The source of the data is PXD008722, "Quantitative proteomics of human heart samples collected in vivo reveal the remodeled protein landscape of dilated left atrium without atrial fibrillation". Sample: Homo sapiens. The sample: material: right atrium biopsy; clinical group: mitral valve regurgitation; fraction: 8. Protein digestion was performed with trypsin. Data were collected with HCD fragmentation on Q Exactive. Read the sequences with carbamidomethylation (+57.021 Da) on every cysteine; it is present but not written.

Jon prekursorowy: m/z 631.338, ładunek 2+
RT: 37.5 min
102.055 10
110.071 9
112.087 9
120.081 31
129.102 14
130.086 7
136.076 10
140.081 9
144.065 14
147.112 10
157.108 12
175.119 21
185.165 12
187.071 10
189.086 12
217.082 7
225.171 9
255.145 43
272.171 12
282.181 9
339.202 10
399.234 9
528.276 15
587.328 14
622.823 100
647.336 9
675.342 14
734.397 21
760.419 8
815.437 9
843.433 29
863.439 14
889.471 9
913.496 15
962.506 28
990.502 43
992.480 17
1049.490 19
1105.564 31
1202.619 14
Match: RLEEFPAFPR, 0.99
Mods: none; Bond coverage: 8 of 9; Source protein: Sorting nexin-15 (SNX15, Q9NRS6); Species: Homo sapiens; Neutral mass: 1260.661 Da
Fragment ions:
immonium E: 102.055
immonium R-NH3: 112.087
immonium F: 120.081
y1-H2O: 157.108
y1: 175.119
y2-NH3: 255.145
y2: 272.171
b3: 399.234
b4: 528.276
y5: 587.328
precursor-NH3^2: 622.823
b5: 675.342
y6: 734.397
a7: 815.437
b7: 843.433
y7: 863.439
a8: 962.506
b8: 990.502
y8: 992.480
y9: 1105.564